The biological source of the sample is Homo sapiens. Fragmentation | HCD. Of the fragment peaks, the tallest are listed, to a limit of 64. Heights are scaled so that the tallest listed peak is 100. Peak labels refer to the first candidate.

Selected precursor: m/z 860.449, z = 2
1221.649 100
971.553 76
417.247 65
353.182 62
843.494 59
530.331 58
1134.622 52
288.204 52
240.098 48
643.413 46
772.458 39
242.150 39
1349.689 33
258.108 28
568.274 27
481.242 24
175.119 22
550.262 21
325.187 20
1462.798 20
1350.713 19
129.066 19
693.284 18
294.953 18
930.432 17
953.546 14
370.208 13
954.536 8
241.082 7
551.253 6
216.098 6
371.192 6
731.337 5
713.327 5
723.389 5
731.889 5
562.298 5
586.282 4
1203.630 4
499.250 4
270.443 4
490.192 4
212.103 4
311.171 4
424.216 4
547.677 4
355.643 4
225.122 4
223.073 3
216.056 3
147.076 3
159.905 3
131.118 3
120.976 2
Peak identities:
* 175.119 = y1 +R
* 288.204 = y2 +L
* 417.247 = y3 +E
* 530.331 = y4 +I
* 643.413 = y5 +I
* 772.458 = y6 +E
* 843.494 = y7 +A
* 971.553 = y8 +Q
* 1134.622 = y9 +Y
* 1221.649 = y10 +S
* 1462.798 = y12 +LQ
* 258.108 = b2 +EQ
* 371.192 = b3 +L
* 499.250 = b4 +Q
* 586.282 = b5 +S
* 953.546 = y8-18
* 954.536 = y8-17
* 1203.630 = y10-18
* 723.389 = y12-17^2+
* 240.098 = b2-18
* 241.082 = b2-17
* 353.182 = b3-18
* 481.242 = b4-18
* 568.274 = b5-18
* 731.337 = b6-18
* 930.432 = b8-18
* 216.098 = internal QS
* 242.150 = internal QL
* 370.208 = internal QLQ
Plausible peptides: {"EQLQSYQAEIIELR": "very strong, 99%"}
Modified residues: none | Matched intensity: 81% | Backbone bonds with an ion: 12 of 13 | Precursor neutral mass: 1718.883 Da